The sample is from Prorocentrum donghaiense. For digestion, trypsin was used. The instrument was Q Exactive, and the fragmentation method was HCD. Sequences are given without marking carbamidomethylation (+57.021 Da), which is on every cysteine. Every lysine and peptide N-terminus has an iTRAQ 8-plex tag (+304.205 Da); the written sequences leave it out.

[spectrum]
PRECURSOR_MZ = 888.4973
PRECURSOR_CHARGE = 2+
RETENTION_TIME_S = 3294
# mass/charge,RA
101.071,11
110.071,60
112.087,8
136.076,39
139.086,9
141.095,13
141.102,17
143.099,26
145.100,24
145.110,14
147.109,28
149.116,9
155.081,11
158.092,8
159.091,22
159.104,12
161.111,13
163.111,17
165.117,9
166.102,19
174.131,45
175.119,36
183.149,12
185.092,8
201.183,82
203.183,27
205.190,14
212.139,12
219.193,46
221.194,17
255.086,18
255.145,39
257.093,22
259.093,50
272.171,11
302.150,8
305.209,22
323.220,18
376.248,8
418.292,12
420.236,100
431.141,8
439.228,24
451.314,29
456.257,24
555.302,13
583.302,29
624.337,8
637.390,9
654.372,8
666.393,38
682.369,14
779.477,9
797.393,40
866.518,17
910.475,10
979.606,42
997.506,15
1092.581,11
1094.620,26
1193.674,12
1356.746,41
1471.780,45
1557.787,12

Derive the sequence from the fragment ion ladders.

For the precursor at m/z 888.4973 in charge state 2+, the neutral mass is 1774.980 Da.

Reading the y ions from the C-terminus, with water plus a proton (19.018) as the start:
y1 175.119: +156.101 = R
y2 272.171: +97.052 = P
y4 456.257: +184.086 = a gap that fits P + S (order open)
y6 666.393: +210.136 = a gap that fits L/I + P (order open)
y7 779.477: +113.084 = L/I
y8 866.518: +87.041 = S
y9 979.606: +113.088 = L/I
y10 1094.620: +115.014 = D
y11 1193.674: +99.054 = V
y12 1356.746: +163.072 = Y
Interval from the last y ion to the full peptide (MH+): 419.24 = D with the terminal +304.21

b series, N-terminal end first, starting from the mass of a proton (1.007):
b1 420.236: +419.229 = D with the terminal +304.21
b2 583.302: +163.066 = Y
b3 682.369: +99.067 = V
b4 797.393: +115.024 = D
b5 910.475: +113.082 = L/I
b6 997.506: +87.031 = S

Sequence with mass gaps: DYVDLSL<gap 210.136><gap 184.086>PR. Each L may be isoleucine.

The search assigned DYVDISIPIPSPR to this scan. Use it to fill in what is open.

PI weighs 210.137, for the gap of 210.136.
PS weighs 184.085, for the gap of 184.086.
Calculated mass 1774.977 Da; observed 1774.980 Da.

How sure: 0.99
Interpreted peaks: y1 +R 175.119, y2 +P 272.171, y4 +PS 456.257, y6 +PI 666.393, y7 +I 779.477, y8 +S 866.518, y9 +I 979.606, y10 +D 1094.620, y11 +V 1193.674, y12 +Y 1356.746, b1 +D 420.236, b2 +Y 583.302, b3 +V 682.369, b4 +D 797.393, b5 +I 910.475, b6 +S 997.506, y1-NH3 158.092, y2-NH3 255.145, y4-NH3 439.228, b7-H2O 1092.581, a2 555.302, a3 654.372, int(PS) 185.092, imm(R-NH3) 112.087, imm(Y) 136.076